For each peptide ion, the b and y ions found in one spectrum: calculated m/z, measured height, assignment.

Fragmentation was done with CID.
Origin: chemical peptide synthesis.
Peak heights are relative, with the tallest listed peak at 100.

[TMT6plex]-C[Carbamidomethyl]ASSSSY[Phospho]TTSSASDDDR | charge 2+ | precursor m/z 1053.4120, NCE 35
390.201: 77% [b1]
405.173: 89% [y3]
461.238: 56% [b2]
477.194: 3% [y9^2]
520.200: 13% [y4]
548.270: 33% [b3]
607.232: 37% [y5]
635.302: 30% [b4]
678.269: 55% [y6]
722.334: 51% [b5]
736.265: 10% [y13^2]
765.301: 31% [y7]
779.781: 4% [y14^2]
809.366: 15% [b6]
852.333: 57% [y8]
953.381: 38% [y9]
1153.443: 42% [b8]
1254.491: 10% [b9]
1297.458: 21% [y11]
1384.490: 43% [y12]
1428.555: 14% [b11]
1471.522: 47% [y13]
1499.592: 19% [b12]
1558.554: 68% [y14]
1586.624: 5% [b13]
1645.586: 21% [y15]
1701.651: 100% [b14]
1716.623: 23% [y16]
1816.678: 92% [b15]
1931.705: 46% [b16]

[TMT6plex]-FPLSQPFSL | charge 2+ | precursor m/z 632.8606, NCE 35
219.134: 3% [y2]
377.239: 11% [b1]
463.255: 72% [y4]
587.375: 7% [b3]
591.314: 4% [y5]
674.407: 4% [b4]
678.346: 4% [y6]
802.466: 100% [b5]
888.483: 10% [y8]
1046.587: 9% [b7]

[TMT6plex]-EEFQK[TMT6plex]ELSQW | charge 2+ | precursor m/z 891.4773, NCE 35
359.213: 6% [b1]
488.255: 12% [b2]
560.824: 11% [b5^2]
625.345: 49% [b6^2]
635.324: 6% [b3]
681.887: 48% [b7^2]
725.403: 31% [b8^2]
763.382: 8% [b4]
789.432: 100% [b9^2]
1019.572: 9% [y6]
1120.640: 4% [b5]
1147.631: 4% [y7]
1249.683: 6% [b6]
1294.699: 11% [y8]
1362.767: 6% [b7]
1423.742: 7% [y9]
1449.799: 5% [b8]

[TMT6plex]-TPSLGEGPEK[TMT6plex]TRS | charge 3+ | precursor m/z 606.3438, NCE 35
262.151: 2% [y2]
331.218: 16% [b1]
360.732: 7% [y4^2]
363.199: 2% [y3]
473.780: 5% [y6^2]
502.290: 100% [y7^2]
515.303: 5% [b3]
566.812: 4% [y8^2]
595.322: 6% [y9^2]
628.387: 8% [b4]
651.864: 3% [y10^2]
685.408: 6% [b5]
695.380: 5% [y11^2]
720.457: 2% [y4]
727.916: 7% [b10^2]
743.907: 85% [y12^2]
778.440: 1% [b11^2]
814.451: 47% [b6]
849.499: 1% [y5]
871.472: 3% [b7]
946.552: 2% [y6]
1003.573: 4% [y7]
1097.568: 2% [b9]
1189.637: 1% [y9]

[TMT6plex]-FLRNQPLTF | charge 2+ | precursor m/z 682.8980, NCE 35
267.134: 7% [y2]
377.239: 7% [b1]
380.737: 9% [b4^2]
444.766: 22% [b5^2]
477.271: 11% [y4]
490.323: 8% [b2]
493.293: 21% [b6^2]
494.782: 3% [y8^2]
549.835: 65% [b7^2]
600.359: 100% [b8^2]
605.329: 4% [y5]
646.424: 8% [b3]
760.467: 5% [b4]
875.473: 5% [y7]
888.525: 19% [b5]
988.557: 10% [y8]
1098.662: 9% [b7]
1199.710: 1% [b8]